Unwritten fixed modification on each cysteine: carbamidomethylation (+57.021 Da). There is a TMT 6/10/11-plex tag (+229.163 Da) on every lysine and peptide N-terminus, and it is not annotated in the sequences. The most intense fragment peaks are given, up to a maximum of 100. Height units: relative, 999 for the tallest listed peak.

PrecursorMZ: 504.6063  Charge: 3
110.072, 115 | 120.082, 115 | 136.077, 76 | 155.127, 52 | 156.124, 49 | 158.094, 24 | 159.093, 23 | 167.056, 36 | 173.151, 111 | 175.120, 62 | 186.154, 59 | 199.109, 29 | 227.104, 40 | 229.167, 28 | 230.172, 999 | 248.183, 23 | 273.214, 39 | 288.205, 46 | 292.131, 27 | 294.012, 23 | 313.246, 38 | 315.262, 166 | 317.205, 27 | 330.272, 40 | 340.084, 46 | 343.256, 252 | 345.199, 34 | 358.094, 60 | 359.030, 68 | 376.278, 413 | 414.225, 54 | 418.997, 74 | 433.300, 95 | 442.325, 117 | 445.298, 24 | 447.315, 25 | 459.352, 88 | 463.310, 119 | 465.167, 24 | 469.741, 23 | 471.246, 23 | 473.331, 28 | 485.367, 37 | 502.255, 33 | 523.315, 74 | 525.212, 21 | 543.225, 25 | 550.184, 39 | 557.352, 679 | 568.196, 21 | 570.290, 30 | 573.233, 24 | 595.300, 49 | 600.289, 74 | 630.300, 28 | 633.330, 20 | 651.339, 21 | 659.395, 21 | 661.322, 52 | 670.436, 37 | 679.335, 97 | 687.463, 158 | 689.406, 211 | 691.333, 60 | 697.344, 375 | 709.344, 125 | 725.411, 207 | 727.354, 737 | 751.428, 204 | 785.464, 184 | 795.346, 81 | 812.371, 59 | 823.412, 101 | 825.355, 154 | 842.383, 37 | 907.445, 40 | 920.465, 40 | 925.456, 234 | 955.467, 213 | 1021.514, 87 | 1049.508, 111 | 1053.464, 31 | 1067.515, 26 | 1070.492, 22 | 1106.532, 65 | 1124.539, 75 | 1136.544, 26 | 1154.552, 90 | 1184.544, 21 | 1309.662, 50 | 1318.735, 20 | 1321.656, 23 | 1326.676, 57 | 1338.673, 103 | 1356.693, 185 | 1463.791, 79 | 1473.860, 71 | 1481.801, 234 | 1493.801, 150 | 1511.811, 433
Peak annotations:
- 376.278: y1 +K
- 463.310: y2 +S
- 689.406: y4 +PE
- 842.383: y5 +D(ca)
- 955.467: y6 +I
- 1070.492: y7 +D
- 343.256: b1 +I
- 442.325: b2 +V
- 557.352: b3 +D
- 670.436: b4 +I
- 823.412: b5 +D(ca)
- 920.465: b6 +P
- 1049.508: b7 +E
- 1136.544: b8 +S
- 445.298: y2-H2O
- 825.355: y5-NH3
- 1053.464: y7-NH3
- 315.262: a1
- 1021.514: a7
- 1511.811: precursor
- 230.172: tag ion
Ranked matches:
  IVDIDPESK with a calcium ion in place of two protons (+37.947 Da); the site is not settled: 90%
Source protein: DUF5666 domain-containing protein (H16_A0496, Q0KEC5)
Position in protein: 44-52
Organism: Cupriavidus necator

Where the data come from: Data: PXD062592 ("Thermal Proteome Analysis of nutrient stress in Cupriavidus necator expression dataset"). Sample origin: Cupriavidus necator H16. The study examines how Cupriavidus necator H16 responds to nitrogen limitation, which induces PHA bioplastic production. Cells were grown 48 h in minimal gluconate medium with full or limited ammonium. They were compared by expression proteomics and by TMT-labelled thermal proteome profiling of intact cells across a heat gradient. Experimental condition: strain: H16; material: cells. The protein sample was treated with trypsin for digestion. Spectrometer: Q Exactive. Fragment peaks have been charge-reduced to 1+ wherever their charge could be determined.